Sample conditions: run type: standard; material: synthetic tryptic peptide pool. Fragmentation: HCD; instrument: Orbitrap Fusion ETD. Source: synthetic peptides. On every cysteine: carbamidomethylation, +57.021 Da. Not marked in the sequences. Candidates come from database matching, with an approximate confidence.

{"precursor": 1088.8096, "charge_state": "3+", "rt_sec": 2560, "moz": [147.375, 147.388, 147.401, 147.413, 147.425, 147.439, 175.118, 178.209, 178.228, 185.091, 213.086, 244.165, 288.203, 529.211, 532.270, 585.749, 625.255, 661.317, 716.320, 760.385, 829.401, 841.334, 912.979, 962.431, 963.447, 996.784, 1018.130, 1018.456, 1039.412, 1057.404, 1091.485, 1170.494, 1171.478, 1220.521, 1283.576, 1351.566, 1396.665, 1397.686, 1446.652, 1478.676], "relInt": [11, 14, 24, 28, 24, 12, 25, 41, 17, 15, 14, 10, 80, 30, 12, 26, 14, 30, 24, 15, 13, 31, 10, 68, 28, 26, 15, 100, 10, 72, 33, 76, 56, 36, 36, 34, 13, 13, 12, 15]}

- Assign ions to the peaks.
  y1: 175.118
y2: 288.203
y4: 532.270
y5: 661.317
y6: 760.385
y8: 962.431
y9: 1091.485
y10: 1220.521
y11: 1351.566
b6: 625.255
b8: 841.334
b10: 1057.404
b10²⁺: 529.211
b11: 1170.494
b11²⁺: 585.749
b12: 1283.576
b13: 1396.665
b10-H2O: 1039.412
y8 M+1: 963.447
b13 M+1: 1397.686

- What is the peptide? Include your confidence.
  1. AASHEESESEILISADDEMEESDVEEDLR	90%

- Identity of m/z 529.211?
  The signal at m/z 529.211 is annotated b10²⁺: the first 10 residues (AASHEESESE), charge 2+.

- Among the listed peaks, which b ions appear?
  b6, b8, b10, b11, b12 and b13.